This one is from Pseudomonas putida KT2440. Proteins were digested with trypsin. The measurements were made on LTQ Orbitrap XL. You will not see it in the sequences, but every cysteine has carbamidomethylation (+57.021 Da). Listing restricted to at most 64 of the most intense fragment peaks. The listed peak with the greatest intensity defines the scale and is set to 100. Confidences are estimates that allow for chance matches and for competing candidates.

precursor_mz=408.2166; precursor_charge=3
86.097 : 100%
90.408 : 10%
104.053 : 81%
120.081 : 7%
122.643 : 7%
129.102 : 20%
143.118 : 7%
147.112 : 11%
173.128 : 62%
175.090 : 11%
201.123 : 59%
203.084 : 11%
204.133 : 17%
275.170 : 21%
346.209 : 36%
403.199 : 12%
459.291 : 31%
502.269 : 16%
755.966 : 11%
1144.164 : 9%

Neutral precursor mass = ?
1221.628 Da, calculated as (m/z − 1.00728) × 3.

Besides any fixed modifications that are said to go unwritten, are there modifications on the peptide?
None.

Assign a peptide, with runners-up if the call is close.
SIMAVMMLAAGK
Assignment confidence: 99%

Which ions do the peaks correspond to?
86.097 immonium L/I
104.053 immonium M
173.128 a2
201.123 b2
346.209 y4
459.291 y5
275.170 y3
129.102 y1-H2O
204.133 y2
502.269 b5
403.199 b4
203.084 MA internal
175.090 MA-CO internal
147.112 y1

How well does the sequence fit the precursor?
Using the theoretical m/z of 408.2167, one obtains an error of -0.3 ppm.

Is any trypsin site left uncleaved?
No, none.